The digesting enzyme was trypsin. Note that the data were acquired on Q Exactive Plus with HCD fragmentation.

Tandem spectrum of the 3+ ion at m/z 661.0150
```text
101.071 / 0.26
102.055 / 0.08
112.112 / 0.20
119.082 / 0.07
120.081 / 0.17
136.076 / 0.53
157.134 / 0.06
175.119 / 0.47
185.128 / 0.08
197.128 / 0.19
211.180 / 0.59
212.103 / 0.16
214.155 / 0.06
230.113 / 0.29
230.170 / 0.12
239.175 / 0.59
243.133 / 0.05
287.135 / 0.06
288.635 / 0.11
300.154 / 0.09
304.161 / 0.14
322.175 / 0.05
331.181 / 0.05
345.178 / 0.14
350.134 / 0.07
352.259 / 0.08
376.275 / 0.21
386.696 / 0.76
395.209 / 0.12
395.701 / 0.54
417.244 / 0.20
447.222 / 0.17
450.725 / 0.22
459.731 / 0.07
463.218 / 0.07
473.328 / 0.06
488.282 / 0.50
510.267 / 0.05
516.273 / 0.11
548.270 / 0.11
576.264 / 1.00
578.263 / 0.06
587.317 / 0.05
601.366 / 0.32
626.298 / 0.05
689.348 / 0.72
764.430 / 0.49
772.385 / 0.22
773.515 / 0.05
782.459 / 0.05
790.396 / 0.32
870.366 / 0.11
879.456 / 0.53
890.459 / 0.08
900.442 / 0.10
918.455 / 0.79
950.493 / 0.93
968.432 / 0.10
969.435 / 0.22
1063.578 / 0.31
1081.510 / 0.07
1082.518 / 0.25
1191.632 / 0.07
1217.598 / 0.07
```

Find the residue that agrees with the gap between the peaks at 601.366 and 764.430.
The separation is 163.064, consistent with tyrosine (Y) at residue mass 163.063.

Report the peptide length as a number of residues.
It has 15 residues.

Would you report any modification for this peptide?
Modified: yes (a TMT 6/10/11-plex tag on the N-terminus and carbamidomethylation on C2).

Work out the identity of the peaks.
m/z 101.071: imm Q
m/z 102.055: imm E
m/z 136.076: imm Y
m/z 157.134: int(IA-CO)
m/z 175.119: y1
m/z 185.128: int(IA)
m/z 212.103: int(TQ-H2O)
m/z 230.113: int(TQ)
m/z 230.170: cleaved tag
m/z 243.133: int(EL)
m/z 287.135: y2-NH3
m/z 300.154: int(IAD)
m/z 304.161: y2
m/z 350.134: int(ADY)
m/z 417.244: y3
m/z 447.222: b2
m/z 463.218: int(IADY)
m/z 488.282: y4
m/z 548.270: a3
m/z 576.264: b3
m/z 587.317: y10-H2O^2
m/z 601.366: y5
m/z 689.348: b4
m/z 764.430: y6
m/z 772.385: b5-H2O
m/z 790.396: b5
m/z 879.456: y7
m/z 890.459: a6
m/z 900.442: b6-H2O
m/z 918.455: b6
m/z 950.493: y8
m/z 1063.578: y9
m/z 1191.632: y10
m/z 1217.598: b9

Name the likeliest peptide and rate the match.
* [+229.1629]-GC[+57.0215]ELTQIADYLALER	99%

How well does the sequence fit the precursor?
Calculated m/z 661.0136 implies an error of +2.1 ppm.

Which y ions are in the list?
y1, y2, y3, y4, y5, y6, y7, y8, y9 and y10.